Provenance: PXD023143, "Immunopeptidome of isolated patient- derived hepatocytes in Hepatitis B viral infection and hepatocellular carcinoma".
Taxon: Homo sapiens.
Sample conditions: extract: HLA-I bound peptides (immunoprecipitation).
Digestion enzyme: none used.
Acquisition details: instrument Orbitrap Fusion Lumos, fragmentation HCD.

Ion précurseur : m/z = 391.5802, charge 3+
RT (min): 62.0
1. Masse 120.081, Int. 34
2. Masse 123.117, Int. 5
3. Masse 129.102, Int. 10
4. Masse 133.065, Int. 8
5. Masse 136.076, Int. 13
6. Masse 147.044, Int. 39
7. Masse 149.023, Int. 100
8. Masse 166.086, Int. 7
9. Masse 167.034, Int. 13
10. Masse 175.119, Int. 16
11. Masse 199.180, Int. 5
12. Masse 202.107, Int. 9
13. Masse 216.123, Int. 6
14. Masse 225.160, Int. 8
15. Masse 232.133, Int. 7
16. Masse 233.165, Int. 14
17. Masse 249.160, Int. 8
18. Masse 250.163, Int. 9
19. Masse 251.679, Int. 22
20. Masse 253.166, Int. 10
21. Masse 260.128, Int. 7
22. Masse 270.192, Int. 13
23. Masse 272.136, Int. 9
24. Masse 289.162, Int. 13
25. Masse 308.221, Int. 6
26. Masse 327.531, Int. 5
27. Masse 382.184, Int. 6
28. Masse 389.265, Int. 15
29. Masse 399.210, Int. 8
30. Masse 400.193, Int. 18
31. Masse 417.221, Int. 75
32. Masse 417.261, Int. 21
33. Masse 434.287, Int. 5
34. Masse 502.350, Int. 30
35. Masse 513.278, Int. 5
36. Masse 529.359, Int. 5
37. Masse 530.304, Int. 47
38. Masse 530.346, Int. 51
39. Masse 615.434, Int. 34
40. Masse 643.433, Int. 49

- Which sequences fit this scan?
  1. IRFILIQNR: confident

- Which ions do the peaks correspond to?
  y3 at 417.22; b4 at 530.35; b5 at 643.43; y4 at 530.30; a5 at 615.43; imm F at 120.08; a4 at 502.35; b3 at 417.26; y3-NH3 at 400.19; y1 at 175.12; a3 at 389.27; y2 at 289.16; b2 at 270.19; b2-NH3 at 253.17; y2-NH3 at 272.14; y3-H2O at 399.21; y4-NH3 at 513.28